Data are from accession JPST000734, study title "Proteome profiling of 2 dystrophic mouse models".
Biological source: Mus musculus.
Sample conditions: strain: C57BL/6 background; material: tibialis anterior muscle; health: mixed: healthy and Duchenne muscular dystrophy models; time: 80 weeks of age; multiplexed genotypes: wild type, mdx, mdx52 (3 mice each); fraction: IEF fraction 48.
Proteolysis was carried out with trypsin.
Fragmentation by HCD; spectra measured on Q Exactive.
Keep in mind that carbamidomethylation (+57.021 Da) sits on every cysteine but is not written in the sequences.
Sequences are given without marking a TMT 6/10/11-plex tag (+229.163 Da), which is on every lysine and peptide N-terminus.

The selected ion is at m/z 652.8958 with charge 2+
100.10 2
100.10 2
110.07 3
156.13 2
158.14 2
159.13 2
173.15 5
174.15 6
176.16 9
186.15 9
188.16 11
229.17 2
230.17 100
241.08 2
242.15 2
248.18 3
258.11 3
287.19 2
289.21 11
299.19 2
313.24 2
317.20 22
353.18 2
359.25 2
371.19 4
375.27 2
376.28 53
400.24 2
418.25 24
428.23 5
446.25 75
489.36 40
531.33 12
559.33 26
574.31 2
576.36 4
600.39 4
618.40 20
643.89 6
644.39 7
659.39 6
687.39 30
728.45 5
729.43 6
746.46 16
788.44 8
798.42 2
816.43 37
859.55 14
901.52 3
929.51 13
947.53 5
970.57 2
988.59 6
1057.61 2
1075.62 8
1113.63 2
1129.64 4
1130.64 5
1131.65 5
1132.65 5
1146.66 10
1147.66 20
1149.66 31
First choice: SEIQELK
Certainty: secure, 99%
Elemental formula: C52[13C]8H103N11[15N]2O18; Theoretical neutral mass: 1303.7753 Da; Precursor error: +1.3 ppm; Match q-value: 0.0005; Protein match: Xin actin-binding repeat-containing protein 1 (Xirp1, O70373); Taxon: Mus musculus; Neutral mass: 1303.777 Da; Order not shown by the fragments: none
Interpreted peaks: 230.17 is tag ion; 242.15 is internal IQ; 258.11 is internal QE; 289.21 is a1; 317.20 is b1; 353.18 is internal EIQ-18; 359.25 is y1-17; 371.19 is internal EIQ; 376.28 is y1; 418.25 is a2; 428.23 is b2-18; 446.25 is b2; 489.36 is y2; 531.33 is a3; 559.33 is b3; 600.39 is y3-18; 618.40 is y3; 643.89 is precursor-18^2; 644.39 is precursor-17^2; 659.39 is a4; 687.39 is b4; 728.45 is y4-18; 729.43 is y4-17; 746.46 is y4; 788.44 is a5; 798.42 is b5-18; 816.43 is b5; 859.55 is y5; 901.52 is a6; 929.51 is b6; 970.57 is y6-18; 988.59 is y6